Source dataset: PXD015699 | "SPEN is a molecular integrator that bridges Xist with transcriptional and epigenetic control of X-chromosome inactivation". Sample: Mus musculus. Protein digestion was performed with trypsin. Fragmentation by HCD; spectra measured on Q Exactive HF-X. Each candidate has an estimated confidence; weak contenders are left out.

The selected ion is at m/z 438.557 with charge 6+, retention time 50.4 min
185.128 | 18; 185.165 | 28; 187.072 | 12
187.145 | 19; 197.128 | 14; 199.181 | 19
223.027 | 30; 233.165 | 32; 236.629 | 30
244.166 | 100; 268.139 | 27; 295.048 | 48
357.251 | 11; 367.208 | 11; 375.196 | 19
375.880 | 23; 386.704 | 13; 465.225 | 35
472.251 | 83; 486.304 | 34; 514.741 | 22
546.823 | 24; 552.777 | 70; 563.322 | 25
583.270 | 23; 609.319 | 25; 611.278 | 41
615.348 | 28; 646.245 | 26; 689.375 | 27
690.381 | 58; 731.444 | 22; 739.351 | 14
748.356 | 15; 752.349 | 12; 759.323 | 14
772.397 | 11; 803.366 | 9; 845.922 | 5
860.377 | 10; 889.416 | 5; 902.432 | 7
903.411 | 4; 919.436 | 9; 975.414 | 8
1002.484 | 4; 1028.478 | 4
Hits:
- QRVEDFNRHLDTLTEHYDIPK (strong, 90%)
PTMs: none
Elemental formula: C115H176N34O37
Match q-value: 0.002
From protein: Protein FAM32A (Fam32a, Q9CR80)
Neutral mass: 2625.298 Da
Residues whose order the peaks leave open: Q1-V3, E4-N7, R8-L13, T14-E15, H16-D18, P20-K21
Ion assignments:
  244.17 y2
  611.28 b5-NH3
  268.14 b2-NH3
  583.27 b9-NH3²⁺
  514.74 b8-NH3²⁺
  748.36 y18³⁺
  386.70 y6²⁺
  357.25 y3
  367.21 b3-NH3
  772.40 y6
  919.44 b15-NH3²⁺
  889.42 b7
  1028.48 b8-NH3
  1002.48 y8